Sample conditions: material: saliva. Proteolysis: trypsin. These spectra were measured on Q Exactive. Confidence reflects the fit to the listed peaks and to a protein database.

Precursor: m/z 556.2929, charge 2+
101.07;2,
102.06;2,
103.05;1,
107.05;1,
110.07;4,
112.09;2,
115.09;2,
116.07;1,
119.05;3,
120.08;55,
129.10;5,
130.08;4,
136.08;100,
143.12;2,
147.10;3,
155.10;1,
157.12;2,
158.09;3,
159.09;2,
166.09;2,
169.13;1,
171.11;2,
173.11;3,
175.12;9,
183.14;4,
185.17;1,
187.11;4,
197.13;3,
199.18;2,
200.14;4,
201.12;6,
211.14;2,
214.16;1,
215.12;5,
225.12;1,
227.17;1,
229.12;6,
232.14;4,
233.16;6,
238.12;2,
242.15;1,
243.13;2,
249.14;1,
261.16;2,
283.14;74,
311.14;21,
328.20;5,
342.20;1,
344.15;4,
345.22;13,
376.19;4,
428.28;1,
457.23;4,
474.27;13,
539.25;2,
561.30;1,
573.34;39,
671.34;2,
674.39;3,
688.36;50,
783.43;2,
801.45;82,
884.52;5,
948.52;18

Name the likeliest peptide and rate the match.
YFLDVELGR
Certainty: very high, 99%

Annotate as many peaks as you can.
102.06 E immonium, 112.09 R-NH3 immonium, 120.08 F immonium, 136.08 Y immonium, 143.12 internal-LG-CO, 158.09 y1-NH3, 171.11 internal-LG, 175.12 y1, 225.12 internal-EL-H2O, 229.12 y4-NH3 2+, 232.14 y2, 243.13 internal-EL, 261.16 internal-FL, 283.14 a2, 311.14 b2, 328.20 y3-NH3, 342.20 internal-VEL, 344.15 internal-DVE, 345.22 y3, 376.19 internal-FLD, 457.23 internal-LDVE, 474.27 y4, 539.25 b4, 573.34 y5, 671.34 y6-NH3, 688.36 y6, 783.43 y7-H2O, 801.45 y7, 948.52 y8

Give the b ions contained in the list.
b2 and b4.

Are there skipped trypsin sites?
None.